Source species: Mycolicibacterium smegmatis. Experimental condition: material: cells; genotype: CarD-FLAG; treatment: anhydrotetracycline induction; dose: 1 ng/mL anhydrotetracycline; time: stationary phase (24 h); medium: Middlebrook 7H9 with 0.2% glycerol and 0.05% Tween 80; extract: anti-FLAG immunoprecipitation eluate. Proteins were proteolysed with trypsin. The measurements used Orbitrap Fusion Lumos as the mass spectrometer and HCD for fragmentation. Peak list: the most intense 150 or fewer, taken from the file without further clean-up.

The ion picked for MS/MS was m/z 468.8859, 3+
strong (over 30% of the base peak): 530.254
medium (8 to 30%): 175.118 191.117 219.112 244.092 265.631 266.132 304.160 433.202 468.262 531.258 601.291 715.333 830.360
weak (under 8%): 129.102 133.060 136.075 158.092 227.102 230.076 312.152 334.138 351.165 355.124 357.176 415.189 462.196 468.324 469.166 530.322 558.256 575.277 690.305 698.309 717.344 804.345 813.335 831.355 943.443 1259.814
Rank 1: AFDQIDNAPEER
ID confidence: high, 99%
Competing matches: n/a
Error: +2.9 ppm
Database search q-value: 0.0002
Source protein: Elongation factor Tu (tuf, A0QS98)
Protein's organism: Mycolicibacterium smegmatis
Measured neutral mass: 1403.636 Da
Order taken from the database: A1-F2
Marked peaks:
175.118 → y1
304.160 → y2
433.202 → y3
530.254 → y4
265.631 → y4++
601.291 → y5
715.333 → y6
830.360 → y7
943.443 → y8
219.112 → b2
334.138 → b3
462.196 → b4
575.277 → b5
690.305 → b6
804.345 → b7
158.092 → y1-NH3
415.189 → y3-H2O
698.309 → y6-NH3
813.335 → y7-NH3
558.256 → b5-NH3
191.117 → a2
227.102 → int PE
230.076 → int DN
244.092 → int DQ
357.176 → int DQI
266.132 → y4++ isotope
531.258 → y4 isotope